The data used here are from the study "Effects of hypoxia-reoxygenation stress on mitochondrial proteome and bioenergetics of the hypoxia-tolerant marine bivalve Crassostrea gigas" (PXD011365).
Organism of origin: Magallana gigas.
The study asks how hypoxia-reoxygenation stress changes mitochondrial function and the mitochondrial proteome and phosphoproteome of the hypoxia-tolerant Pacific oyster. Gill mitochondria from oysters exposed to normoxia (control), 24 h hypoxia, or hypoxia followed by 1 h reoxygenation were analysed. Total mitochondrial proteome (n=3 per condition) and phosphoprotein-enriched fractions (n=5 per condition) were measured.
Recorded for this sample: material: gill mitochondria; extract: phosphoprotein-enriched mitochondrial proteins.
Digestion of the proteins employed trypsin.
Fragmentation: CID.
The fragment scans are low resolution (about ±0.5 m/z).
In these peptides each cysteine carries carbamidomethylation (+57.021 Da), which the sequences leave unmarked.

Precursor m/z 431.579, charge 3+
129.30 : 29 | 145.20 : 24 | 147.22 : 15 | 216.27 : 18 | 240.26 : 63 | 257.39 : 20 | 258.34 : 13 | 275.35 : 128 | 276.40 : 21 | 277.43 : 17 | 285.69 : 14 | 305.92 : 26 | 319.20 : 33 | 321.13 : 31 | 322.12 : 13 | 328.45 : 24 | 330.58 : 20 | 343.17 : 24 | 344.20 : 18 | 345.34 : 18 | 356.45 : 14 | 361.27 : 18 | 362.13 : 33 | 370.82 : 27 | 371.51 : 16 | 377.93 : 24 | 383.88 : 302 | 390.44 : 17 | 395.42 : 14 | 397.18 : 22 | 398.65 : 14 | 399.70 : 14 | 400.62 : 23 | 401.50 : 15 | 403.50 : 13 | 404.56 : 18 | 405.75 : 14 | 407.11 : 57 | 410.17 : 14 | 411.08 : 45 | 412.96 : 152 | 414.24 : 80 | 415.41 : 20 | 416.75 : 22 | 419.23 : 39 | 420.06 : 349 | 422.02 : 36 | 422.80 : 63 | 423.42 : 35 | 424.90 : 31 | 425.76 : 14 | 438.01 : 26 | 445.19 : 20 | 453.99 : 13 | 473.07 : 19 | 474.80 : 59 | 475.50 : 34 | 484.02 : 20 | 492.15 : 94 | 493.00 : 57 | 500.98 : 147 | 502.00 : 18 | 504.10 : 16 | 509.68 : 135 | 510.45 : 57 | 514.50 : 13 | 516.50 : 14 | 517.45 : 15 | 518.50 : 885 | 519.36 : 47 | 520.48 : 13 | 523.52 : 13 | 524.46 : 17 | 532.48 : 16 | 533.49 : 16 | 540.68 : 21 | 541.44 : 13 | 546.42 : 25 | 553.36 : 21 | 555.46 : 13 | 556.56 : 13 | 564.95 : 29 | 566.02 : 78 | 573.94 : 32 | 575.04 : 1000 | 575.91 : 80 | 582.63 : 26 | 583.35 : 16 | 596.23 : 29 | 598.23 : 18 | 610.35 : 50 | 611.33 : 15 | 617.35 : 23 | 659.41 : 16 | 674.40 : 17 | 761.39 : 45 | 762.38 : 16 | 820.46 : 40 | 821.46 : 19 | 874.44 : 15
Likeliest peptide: GSLSKPLGYDKK (confidence 99%)
Molecular formula: C58H97N15O18; Theoretical neutral mass: 1291.7136 Da; Bonds covered: 9 of 11; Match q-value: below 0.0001
Annotated peaks: 145.20 b2+, 275.35 y2+, 370.82 b8++, 383.88 y10+++, 412.96 y11+++, 474.80 y8++, 500.98 b10-H2O++, 509.68 b10++ or y9-H2O++, 518.50 y9++, 573.94 b11++, 575.04 y10++, 610.35 y5+, 611.33 y5+ isotope, 820.46 y7+, 821.46 y7+ isotope